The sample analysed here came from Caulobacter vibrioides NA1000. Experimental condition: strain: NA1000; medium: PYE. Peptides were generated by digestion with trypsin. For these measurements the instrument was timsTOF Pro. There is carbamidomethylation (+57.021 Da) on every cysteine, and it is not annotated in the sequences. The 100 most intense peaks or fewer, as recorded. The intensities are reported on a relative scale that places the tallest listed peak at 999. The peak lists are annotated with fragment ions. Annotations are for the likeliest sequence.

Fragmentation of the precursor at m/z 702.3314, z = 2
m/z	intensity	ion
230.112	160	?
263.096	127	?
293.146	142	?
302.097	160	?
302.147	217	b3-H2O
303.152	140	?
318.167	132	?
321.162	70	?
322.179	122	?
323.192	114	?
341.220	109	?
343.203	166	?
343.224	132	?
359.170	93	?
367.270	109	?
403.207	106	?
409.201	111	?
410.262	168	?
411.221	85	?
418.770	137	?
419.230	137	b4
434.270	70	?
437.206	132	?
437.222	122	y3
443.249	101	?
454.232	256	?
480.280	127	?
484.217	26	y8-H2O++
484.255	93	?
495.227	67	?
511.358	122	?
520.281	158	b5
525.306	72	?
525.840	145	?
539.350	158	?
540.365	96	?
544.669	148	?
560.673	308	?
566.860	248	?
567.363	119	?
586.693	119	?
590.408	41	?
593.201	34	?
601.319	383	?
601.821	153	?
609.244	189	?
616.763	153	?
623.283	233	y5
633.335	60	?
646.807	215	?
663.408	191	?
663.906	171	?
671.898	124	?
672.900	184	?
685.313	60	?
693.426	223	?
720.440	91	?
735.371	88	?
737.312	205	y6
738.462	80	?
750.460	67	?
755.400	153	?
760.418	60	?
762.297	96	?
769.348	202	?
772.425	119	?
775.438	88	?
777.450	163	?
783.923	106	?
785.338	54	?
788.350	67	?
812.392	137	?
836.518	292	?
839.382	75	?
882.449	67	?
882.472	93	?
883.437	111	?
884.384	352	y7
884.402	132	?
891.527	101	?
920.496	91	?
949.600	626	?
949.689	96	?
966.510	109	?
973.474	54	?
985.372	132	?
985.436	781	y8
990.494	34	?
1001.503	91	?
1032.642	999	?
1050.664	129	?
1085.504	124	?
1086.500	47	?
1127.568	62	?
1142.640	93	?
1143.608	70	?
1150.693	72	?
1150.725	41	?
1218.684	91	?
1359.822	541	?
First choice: ATFVTFNADDFR
Conf.: 90%
Chemical formula: C64H90N16O20; Calculated mass: 1402.6517 Da; Precursor error: -2.5 ppm; Protein: Ribonuclease VapC (vapC, A0A0H3C4B2); Species: Caulobacter vibrioides; Measured neutral mass: 1402.648 Da